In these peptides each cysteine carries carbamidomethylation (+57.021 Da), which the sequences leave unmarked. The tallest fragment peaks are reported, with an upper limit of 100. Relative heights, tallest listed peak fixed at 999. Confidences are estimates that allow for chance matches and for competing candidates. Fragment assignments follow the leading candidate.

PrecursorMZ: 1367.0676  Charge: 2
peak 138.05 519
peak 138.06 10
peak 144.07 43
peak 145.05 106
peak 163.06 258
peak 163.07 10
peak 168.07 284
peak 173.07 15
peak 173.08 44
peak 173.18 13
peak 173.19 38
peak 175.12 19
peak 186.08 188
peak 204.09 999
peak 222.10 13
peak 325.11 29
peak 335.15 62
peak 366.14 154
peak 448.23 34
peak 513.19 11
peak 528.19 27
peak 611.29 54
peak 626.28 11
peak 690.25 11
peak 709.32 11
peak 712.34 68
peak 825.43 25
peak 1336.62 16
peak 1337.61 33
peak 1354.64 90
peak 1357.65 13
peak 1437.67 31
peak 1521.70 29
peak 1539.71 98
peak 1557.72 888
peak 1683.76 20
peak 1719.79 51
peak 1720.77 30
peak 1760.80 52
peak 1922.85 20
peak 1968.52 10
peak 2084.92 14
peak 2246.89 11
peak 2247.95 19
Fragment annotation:
175.12,y1 +R
335.15,y2 +C
448.23,y3 +I
611.29,y4 +Y
712.34,y5 +T
825.43,y6 +L
513.19,b5-NH3
626.28,b6-NH3
138.05,HexNAc fragment
144.07,HexNAc fragment
168.07,HexNAc-2H2O
186.08,HexNAc-H2O
204.09,HexNAc
366.14,HexHexNAc
528.19,Hex2HexNAc
1354.64,Y0
1557.72,Y1
1760.80,Y2
1922.85,Y3
2084.92,Y4
Peptide call: EASQN(HexNAc2Hex6)LTYICR
Conf.: 90%
Other contenders: nothing close
Chemical formula: C108H177N19O60S
Calculated monoisotopic mass: 2732.1104 Da
Precursor mass error: +3.8 ppm
Explained intensity: 80%
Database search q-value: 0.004
Residues the ladder does not order: E1-N5

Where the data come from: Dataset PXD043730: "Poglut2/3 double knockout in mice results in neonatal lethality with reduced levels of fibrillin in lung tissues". The sample originates from Mus musculus. Protease used: trypsin. Instrument: Q Exactive, HCD.